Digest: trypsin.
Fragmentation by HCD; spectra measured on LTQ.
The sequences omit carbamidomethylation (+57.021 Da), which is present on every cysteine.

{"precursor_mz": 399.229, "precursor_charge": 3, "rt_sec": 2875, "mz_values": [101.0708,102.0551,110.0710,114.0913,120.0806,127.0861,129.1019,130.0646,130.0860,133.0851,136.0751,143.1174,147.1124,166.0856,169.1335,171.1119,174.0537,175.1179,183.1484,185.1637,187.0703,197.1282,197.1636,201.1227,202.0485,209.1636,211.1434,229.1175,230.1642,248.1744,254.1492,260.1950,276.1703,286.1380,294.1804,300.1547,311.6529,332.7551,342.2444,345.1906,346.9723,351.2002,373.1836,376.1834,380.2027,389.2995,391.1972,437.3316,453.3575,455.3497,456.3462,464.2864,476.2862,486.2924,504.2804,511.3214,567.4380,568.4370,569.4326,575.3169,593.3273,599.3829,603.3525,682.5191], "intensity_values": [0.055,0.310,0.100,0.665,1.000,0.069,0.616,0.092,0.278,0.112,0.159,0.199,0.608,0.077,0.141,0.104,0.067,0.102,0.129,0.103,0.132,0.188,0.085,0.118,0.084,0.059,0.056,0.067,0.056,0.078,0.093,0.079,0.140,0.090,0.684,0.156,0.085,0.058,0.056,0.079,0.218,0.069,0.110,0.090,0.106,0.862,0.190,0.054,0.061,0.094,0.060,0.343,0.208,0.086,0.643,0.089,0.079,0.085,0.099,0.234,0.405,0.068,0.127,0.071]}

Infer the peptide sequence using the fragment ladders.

The 3+ precursor ion, m/z 399.229, has neutral mass 1194.665 Da.

From a start of water plus a proton (19.018), the y ions read from the C-terminal end:
y1 147.1124: +128.0946 = K
y2 294.1804: +147.0680 = F
y4 464.2864: +170.1060 = a mass that would fit A + V, or G + L/I
y5 593.3273: +129.0409 = E
Interval from the last y ion to the full peptide (MH+): 602.35 = unidentified residues

b ions read from the N-terminal end; the starting point is a proton (1.007):
b2 276.1703: +275.1630 = a mass that would fit F + K
b3 391.1972: +115.0269 = D
b4 504.2804: +113.0832 = L/I
b5 603.3525: +99.0721 = V

From these steps alone: (275.1630 Da)DLVE(170.1060 Da)FK. Each L may be isoleucine.

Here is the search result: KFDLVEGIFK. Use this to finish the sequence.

KF weighs 275.163, for the gap of 275.1630.
GI weighs 170.106, for the gap of 170.1060.
Its calculated mass is 1194.665 Da, and the precursor gives 1194.665.

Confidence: 0.99
Assigned peaks: 102.0551 E immonium; 120.0806 F immonium; 129.1019 y1-H2O; 130.0860 y1-NH3; 143.1174 internal-GI-CO; 147.1124 y1; 171.1119 internal-GI; 187.0703 internal-EG; 201.1227 internal-DL-CO; 229.1175 internal-DL; 248.1744 a2; 276.1703 b2; 286.1380 internal-VEG; 294.1804 y2; 300.1547 internal-EGI; 373.1836 b3-H2O; 376.1834 internal-FDL; 391.1972 b3; 464.2864 y4; 476.2862 a4; 504.2804 b4; 575.3169 y5-H2O; 593.3273 y5; 603.3525 b5